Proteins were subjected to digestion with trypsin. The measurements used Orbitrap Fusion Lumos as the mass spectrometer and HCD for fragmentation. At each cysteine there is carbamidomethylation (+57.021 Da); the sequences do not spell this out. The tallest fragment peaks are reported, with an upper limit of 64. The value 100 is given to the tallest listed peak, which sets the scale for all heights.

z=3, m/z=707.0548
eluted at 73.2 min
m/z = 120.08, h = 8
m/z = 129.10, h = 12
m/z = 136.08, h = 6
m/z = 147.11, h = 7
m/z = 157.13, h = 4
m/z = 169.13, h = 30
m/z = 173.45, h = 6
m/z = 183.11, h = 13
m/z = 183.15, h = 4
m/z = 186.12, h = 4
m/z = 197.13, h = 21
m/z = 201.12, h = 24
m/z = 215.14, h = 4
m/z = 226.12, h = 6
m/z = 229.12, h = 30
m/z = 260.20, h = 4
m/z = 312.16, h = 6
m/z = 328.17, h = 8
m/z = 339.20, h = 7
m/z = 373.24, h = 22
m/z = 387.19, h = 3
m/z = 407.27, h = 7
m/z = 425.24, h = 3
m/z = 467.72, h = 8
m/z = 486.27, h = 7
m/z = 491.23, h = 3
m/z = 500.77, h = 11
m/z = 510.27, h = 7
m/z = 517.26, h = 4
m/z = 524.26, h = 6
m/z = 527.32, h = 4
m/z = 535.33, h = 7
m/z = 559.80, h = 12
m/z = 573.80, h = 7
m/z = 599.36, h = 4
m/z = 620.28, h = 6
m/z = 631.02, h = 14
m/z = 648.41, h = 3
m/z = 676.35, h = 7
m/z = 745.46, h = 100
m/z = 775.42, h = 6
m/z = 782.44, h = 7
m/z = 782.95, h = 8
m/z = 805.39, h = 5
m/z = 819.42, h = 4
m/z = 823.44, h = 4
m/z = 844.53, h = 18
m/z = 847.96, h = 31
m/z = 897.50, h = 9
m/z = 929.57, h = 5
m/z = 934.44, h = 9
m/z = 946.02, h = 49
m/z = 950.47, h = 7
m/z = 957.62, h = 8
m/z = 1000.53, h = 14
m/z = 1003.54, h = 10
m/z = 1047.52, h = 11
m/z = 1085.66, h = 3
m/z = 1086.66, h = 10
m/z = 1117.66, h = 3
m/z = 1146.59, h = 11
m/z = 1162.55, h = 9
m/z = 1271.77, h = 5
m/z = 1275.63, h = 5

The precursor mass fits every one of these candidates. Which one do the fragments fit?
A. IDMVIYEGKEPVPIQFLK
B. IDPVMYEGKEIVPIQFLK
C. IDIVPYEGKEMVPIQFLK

The answer is IDPVMYEGKEIVPIQFLK, option B. Compare the matched b and y ions: 12 for A, 21 for B and 12 for C.

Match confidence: 99%
Fragment matches:
imm. F 120.08
y_1-H2O 129.10
imm. Y 136.08
y_1 147.11
internal PV-CO 169.13
internal GK 186.12
internal PV 197.13
a_2 201.12
b_2 229.12
y_2 260.20
internal DPV 312.16
internal PVM 328.17
internal PIQ 339.20
y_6(2+) 373.24
y_3 407.27
b_4 425.24
internal PIQF 486.27
internal PVMY 491.23
b_9(2+) 517.26
y_4 535.33
internal PIQFL 599.36
internal PVMYE 620.28
y_16(3+) 631.02
y_5 648.41
y_6 745.46
y_13(2+) 782.44
y_13(2+) isotope 782.95
y_7 844.53
y_14(2+) 847.96
y_15(2+) 897.50
y_16(2+) 946.02
y_8 957.62
y_17(2+) 1003.54
y_9 1086.66
b_10 1162.55
y_11 1271.77
b_11 1275.63